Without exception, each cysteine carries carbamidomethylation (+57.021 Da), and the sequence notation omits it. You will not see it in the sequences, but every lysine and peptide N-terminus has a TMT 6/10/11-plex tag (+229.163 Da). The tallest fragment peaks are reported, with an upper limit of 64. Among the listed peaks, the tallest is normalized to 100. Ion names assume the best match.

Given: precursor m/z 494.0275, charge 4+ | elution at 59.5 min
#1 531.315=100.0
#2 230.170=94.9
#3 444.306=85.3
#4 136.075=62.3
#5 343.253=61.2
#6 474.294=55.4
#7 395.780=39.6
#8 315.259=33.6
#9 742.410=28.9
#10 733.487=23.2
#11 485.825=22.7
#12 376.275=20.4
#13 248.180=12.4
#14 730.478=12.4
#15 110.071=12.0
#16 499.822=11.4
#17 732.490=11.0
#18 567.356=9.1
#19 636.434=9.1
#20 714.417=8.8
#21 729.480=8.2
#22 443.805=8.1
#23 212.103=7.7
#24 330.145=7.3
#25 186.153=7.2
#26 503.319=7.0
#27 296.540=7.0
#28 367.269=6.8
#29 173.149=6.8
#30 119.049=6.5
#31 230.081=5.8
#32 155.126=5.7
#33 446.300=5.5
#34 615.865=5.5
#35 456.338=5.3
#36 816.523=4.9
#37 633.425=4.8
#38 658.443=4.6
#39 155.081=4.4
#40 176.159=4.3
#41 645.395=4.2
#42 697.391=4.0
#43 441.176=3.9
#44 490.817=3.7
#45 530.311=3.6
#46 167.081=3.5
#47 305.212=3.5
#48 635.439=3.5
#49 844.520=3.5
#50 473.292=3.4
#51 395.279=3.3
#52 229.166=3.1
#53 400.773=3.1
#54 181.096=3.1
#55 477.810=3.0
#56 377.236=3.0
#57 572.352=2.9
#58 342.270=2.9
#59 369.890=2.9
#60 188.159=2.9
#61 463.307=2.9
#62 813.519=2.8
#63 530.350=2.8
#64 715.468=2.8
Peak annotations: 376.275 = y1 | 367.269 = y2^2 | 395.780 = y3^2 | 444.306 = y4^2 | 296.540 = y4^3 | 343.253 = b1 | 474.294 = b2 | 531.315 = b3 | 742.410 = b5 | 485.825 = y5-H3PO4^2 | 567.356 = y6-H3PO4^2 | 315.259 = a1 | 446.300 = a2 | 503.319 = a3 | 714.417 = a5 | 155.081 = internal-GP | 212.103 = internal-PN | 136.075 = imm. Y | 230.170 = whole tag
Proposed peptide: IMGPNYT(ph)PGKK [0.99]
Formula: C78[13C]12H149N17[15N]3O24PS
Precursor error: -0.8 ppm
Protein match: Elongation factor 2 (EEF2, P13639)
Measured neutral mass: 1972.081 Da

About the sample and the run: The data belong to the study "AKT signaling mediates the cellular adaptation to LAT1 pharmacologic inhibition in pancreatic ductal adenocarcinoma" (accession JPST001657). This one is from Homo sapiens. The digest was prepared with trypsin. The instrument in this experiment was Q Exactive.